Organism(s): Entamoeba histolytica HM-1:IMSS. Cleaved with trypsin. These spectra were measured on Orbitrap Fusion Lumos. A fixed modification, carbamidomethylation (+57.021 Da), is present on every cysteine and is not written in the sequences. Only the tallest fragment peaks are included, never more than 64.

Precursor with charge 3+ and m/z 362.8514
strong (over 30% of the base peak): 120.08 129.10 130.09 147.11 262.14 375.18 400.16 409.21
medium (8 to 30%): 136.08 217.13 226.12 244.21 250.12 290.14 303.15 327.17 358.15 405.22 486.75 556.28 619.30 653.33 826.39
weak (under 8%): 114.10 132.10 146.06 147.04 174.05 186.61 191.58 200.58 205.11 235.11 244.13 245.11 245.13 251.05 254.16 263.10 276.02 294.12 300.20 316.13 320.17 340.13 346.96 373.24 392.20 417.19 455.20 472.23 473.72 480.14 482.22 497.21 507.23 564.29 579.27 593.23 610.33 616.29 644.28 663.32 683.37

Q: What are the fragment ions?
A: [(147.11, "y1 +K"), (262.14, "y2 +D"), (409.21, "y3 +F"), (205.11, "y3 2+"), (556.28, "y4 +F"), (653.33, "y5 +P"), (327.17, "y5 2+"), (405.22, "y6 2+ +R"), (486.75, "y7 2+ +Y"), (129.10, "y1-H2O"), (130.09, "y1-NH3"), (244.13, "y2-H2O"), (245.11, "y2-NH3"), (417.19, "b3-NH3"), (250.12, "a2"), (217.13, "int(PF-CO)"), (235.11, "int(FD-CO)"), (245.13, "int(PF)"), (254.16, "int(RP)"), (263.10, "int(FD)"), (320.17, "int(YR)"), (392.20, "int(PFF)"), (507.23, "int(PFFD)"), (564.29, "int(YRPF)"), (120.08, "imm. F"), (136.08, "imm. Y")]

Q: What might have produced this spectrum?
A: NYRPFFDK, firm, 99%